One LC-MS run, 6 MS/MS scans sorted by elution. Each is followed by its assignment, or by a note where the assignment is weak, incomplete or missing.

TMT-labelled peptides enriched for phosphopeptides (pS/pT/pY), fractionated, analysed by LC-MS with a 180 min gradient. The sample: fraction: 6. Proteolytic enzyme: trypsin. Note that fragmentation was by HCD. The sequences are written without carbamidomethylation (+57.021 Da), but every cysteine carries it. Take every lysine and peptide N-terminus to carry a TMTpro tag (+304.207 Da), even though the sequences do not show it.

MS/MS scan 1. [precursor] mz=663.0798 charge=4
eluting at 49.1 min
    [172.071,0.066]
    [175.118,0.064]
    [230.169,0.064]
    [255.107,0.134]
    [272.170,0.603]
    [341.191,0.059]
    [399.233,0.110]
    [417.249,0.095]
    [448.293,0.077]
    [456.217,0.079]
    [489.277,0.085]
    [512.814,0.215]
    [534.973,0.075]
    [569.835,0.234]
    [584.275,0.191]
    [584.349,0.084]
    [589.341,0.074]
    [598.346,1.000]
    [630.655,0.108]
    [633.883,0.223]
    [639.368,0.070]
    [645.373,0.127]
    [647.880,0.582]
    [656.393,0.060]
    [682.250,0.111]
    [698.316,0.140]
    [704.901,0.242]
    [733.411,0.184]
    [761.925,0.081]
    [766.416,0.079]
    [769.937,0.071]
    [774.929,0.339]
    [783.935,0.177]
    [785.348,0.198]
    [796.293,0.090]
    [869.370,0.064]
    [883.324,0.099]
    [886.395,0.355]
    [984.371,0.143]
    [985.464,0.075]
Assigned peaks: 175.118 (y1), 272.170 (y2), 682.250 (y6), 796.293 (y7), 883.324 (y8), 984.371 (y9), 448.293 (b3++), 512.814 (b4++), 569.835 (b5++), 598.346 (b6++), 647.880 (b7++), 704.901 (b8++), 733.411 (b9++), 783.935 (b10++), 341.191 (y3-H3PO4), 456.217 (y4-H3PO4), 584.275 (y6-H3PO4), 698.316 (y7-H3PO4), 785.348 (y8-H3PO4), 886.395 (y9-H3PO4), 985.464 (y10-H3PO4), 589.341 (b6-H2O++), 639.368 (b7-NH3++), 774.929 (b10-H2O++), 172.071 (internal-NG)
Matches:
1) KGTENGVNGTVTSNGADS[+79.9663]PR 99%
Error: -5.7 ppm

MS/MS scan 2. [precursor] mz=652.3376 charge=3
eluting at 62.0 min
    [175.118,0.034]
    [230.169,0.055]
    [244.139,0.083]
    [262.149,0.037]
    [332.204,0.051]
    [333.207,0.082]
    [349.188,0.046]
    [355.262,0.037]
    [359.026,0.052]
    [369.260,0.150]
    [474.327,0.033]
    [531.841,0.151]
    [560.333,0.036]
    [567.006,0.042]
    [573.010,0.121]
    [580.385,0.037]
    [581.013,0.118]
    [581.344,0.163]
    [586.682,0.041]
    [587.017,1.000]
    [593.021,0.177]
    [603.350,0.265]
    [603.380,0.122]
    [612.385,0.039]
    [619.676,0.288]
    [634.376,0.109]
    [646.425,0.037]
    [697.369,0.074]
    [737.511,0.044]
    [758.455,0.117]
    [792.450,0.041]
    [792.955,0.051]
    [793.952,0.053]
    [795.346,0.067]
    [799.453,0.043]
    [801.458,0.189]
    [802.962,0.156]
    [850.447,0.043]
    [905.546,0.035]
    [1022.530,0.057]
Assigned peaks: 175.118 (y1), 737.511 (b1), 369.260 (b1++), 474.327 (b3++), 531.841 (b4++), 244.139 (y2-H3PO4), 795.346 (y6-H3PO4), 758.455 (b8-H3PO4++), 619.676 (p-H3PO4+++)
Matches:
1) KPIDS[+79.9663]LRDS[+79.9663]R 95%
Error: -1.3 ppm

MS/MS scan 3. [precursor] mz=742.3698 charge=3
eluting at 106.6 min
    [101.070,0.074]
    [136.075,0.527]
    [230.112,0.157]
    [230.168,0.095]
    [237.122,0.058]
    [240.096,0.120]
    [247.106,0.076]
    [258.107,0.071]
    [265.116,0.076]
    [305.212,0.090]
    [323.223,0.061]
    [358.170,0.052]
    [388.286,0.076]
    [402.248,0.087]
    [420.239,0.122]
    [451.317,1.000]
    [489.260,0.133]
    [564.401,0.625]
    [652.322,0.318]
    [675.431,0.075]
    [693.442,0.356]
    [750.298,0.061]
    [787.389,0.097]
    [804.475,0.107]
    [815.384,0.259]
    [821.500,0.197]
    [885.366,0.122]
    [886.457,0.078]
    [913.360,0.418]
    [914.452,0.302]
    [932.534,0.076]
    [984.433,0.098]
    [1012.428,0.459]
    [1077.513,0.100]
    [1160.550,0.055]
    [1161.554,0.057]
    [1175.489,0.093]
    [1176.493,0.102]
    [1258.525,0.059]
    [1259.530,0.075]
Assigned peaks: 451.317 (y1), 564.401 (y2), 693.442 (y3), 821.500 (y4), 420.239 (b1), 750.298 (b3), 913.360 (b4), 1012.428 (b5), 1175.489 (b6), 675.431 (y3-H2O), 804.475 (y4-NH3), 402.248 (y4-H2O++), 932.534 (y5-NH3), 489.260 (b2-H3PO4), 652.322 (b3-H3PO4), 815.384 (b4-H3PO4), 914.452 (b5-H3PO4), 1077.513 (b6-H3PO4), 1258.525 (b7-H2O), 885.366 (a4), 984.433 (a5), 230.112 (internal-TQ), 237.122 (internal-YT-CO), 240.096 (internal-QE-H2O), 247.106 (internal-YT-H2O), 258.107 (internal-QE), 265.116 (internal-YT), 358.170 (internal-TQQ), 101.070 (Imm-Q), 136.075 (Imm-Y), 305.212 (cleaved tag), 1176.493 (b6 isotope), 1259.530 (b7-H2O isotope)
Matches:
1) DS[+79.9663]YYVYTQQELK 99%
Error: -3.3 ppm

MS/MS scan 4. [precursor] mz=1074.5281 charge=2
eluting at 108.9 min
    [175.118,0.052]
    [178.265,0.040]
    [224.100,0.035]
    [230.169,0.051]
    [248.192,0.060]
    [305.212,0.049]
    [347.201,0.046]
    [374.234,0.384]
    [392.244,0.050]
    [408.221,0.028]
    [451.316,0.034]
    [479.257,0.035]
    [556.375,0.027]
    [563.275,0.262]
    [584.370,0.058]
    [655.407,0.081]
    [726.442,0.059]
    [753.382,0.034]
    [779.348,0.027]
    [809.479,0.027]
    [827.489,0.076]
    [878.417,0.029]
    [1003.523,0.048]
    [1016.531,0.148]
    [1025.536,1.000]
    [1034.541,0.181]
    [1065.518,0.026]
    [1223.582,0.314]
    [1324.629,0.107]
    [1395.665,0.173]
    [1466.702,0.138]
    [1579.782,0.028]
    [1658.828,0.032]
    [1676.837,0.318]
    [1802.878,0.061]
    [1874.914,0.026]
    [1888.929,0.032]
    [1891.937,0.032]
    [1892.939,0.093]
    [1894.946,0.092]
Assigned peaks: 175.118 (y1), 347.201 (y3), 563.275 (y5), 779.348 (y7), 878.417 (y8), 1223.582 (y11), 1324.629 (y12), 1395.665 (y13), 1466.702 (y14), 1579.782 (y15), 1676.837 (y16), 753.382 (b4), 1658.828 (y16-H2O), 584.370 (b3-H3PO4), 655.407 (b4-H3PO4), 726.442 (b5-H3PO4), 827.489 (b6-H3PO4), 1025.536 (p-H3PO4++), 1065.518 (p-H2O++), 305.212 (cleaved tag)
Matches:
1) S[+79.9663]PLAATPTFVTDSETAR 99%
Error: -2.6 ppm

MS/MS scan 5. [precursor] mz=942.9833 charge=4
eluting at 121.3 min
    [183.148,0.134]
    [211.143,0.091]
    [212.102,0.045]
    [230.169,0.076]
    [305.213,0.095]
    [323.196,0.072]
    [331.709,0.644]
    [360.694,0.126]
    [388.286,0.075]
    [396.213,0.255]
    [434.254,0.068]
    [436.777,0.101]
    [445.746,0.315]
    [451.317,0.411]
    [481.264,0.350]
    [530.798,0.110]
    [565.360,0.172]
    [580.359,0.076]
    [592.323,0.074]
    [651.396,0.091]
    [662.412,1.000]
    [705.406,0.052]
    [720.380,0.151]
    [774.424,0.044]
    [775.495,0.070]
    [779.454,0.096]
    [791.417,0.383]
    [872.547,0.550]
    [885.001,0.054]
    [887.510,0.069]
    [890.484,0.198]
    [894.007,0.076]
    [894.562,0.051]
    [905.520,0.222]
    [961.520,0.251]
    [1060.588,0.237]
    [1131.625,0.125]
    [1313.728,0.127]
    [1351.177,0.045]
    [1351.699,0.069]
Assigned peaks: 451.317 (y1), 565.360 (y2), 662.412 (y3), 331.709 (y3++), 775.495 (y4), 872.547 (y5), 436.777 (y5++), 434.254 (b1), 592.323 (b3), 720.380 (b4), 791.417 (b5), 890.484 (b6), 961.520 (b7), 1060.588 (b8), 1131.625 (b9), 323.196 (y3-NH3++), 1313.728 (b11-H3PO4), 183.148 (internal-PL-CO), 211.143 (internal-PL), 212.102 (internal-PN), 305.213 (cleaved tag)
Matches:
1) ESAQAVAVALS[+79.9663]PKES[+79.9663]SEDTEVPLPNK 35%
2) ESAQAVAVALS[+79.9663]PKESS[+79.9663]EDTEVPLPNK 35%
3) ESAQAVAVALS[+79.9663]PKESSEDT[+79.9663]EVPLPNK 15%
4) ESAQAVAVALSPKES[+79.9663]S[+79.9663]EDTEVPLPNK 5%

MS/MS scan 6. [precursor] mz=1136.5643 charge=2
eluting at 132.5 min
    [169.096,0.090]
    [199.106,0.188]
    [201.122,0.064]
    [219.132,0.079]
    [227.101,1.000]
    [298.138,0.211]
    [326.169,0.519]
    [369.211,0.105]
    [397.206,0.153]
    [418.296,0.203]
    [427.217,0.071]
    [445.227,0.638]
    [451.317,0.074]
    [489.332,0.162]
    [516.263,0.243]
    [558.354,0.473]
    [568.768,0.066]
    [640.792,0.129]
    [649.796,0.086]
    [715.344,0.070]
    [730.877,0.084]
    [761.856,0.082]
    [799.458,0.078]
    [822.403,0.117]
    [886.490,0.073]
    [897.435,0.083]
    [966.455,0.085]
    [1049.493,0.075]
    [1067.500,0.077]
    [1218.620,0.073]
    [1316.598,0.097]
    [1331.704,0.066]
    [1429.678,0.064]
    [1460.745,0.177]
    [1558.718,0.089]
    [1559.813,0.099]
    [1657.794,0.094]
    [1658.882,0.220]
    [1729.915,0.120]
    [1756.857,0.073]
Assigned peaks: 219.132 (y2), 445.227 (y4), 516.263 (y5), 418.296 (b1), 489.332 (b2), 897.435 (b6), 1316.598 (b11), 1429.678 (b12), 1558.718 (b13), 1657.794 (b14), 1756.857 (b15), 201.122 (y2-H2O), 427.217 (y4-H2O), 558.354 (b3-H3PO4), 822.403 (b5-H2O), 799.458 (b6-H3PO4), 886.490 (b7-H3PO4), 966.455 (b7-H2O), 1067.500 (b8-H2O), 1218.620 (b11-H3PO4), 1331.704 (b12-H3PO4), 1460.745 (b13-H3PO4), 1559.813 (b14-H3PO4), 1658.882 (b15-H3PO4), 1729.915 (b16-H3PO4), 169.096 (internal-AP), 199.106 (internal-PE-CO), 227.101 (internal-PE), 298.138 (internal-APE), 326.169 (internal-PEV), 397.206 (internal-VAPE)
Matches:
1) LAS[+79.9663]PSGSTSSGLEVVAPEVT 99%
Error: -3.0 ppm
Cleavage: one end was not made by the enzyme